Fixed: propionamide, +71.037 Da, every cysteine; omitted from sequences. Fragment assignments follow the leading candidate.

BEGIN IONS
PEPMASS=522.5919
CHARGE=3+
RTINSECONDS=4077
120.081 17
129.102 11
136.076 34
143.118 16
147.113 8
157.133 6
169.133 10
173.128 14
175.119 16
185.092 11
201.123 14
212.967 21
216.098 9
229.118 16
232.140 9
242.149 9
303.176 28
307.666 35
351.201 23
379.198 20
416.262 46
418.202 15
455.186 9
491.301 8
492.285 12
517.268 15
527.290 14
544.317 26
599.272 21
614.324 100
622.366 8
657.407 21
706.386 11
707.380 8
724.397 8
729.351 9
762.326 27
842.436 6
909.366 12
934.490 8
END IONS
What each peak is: 175.12 [y1]; 232.14 [y2]; 303.18 [y3]; 416.26 [y4]; 544.32 [y5]; 657.41 [y6]; 599.27 [b6]; 762.33 [b7]; 909.37 [b8]; 527.29 [y5-NH3]; 185.09 [a2]; 242.15 [int LAG]; 136.08 [imm Y]
Putative peptide: DPDTGLYM[Oxidation]LQLAGR, near certain
PTMs: oxidation on M8
Molecular formula: C67H108N18O23S
Backbone bonds with an ion: 8 of 13
Source protein: Epiplakin 1 (EPPK1, A0A3Q1LMV9)
Taxon: Bos taurus
Neutral mass: 1564.754 Da
Stretches of unproven order: D1-L6
Another precursor seems to contribute: QPGIISQLDPVNER [z=3] - 418.20 [y3]; 517.27 [y4]; 614.32 [y5]; 724.40 [b7]; 729.35 [y6]; 842.44 [y7]

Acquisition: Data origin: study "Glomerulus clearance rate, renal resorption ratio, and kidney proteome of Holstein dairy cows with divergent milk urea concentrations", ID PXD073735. The material is from Bos taurus. Experimental condition: strain: German Holstein; material: kidney cortex and medulla; medium: total mixed ration, 15% crude protein. Protease: trypsin. Instrument used: Q Exactive HF.